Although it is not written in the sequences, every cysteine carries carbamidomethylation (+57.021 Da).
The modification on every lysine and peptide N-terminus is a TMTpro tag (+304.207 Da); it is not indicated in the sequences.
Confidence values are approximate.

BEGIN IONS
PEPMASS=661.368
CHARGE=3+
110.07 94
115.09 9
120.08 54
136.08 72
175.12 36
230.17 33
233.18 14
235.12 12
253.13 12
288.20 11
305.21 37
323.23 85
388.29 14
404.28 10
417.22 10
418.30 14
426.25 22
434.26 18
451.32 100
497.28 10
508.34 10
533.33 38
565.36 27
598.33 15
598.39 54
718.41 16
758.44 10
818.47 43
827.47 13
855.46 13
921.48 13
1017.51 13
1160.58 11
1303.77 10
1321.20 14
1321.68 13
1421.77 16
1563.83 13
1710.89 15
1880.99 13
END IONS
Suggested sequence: IFTM(ox)M(ox)GVTTVGGK
Match confidence: strong
Calculated monoisotopic mass: 1981.0874 Da
Bonds covered: 5 of 12
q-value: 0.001
Source protein: Mannose-binding protein-like (LOC112540368, A0A9F5IUA9)
Order taken from the database: T3-G6, V7-G11
Peak annotations: y1 at 451.32, y2 at 508.34, b1 at 418.30, b2 at 565.36, b6 at 1017.51, imm(F) at 120.08, intact tag at 305.21

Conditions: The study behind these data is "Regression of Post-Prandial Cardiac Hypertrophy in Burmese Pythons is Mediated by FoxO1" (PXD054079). Source organism: Python bivittatus. Conditions of this sample: material: heart ventricle tissue; mixed: pooled feeding timepoints (TMT multiplex). The proteins underwent trypsin digestion. Instrument: Q Exactive HF-X. Multiply charged fragments may be listed at their singly charged m/z, since the data were charge-deconvoluted.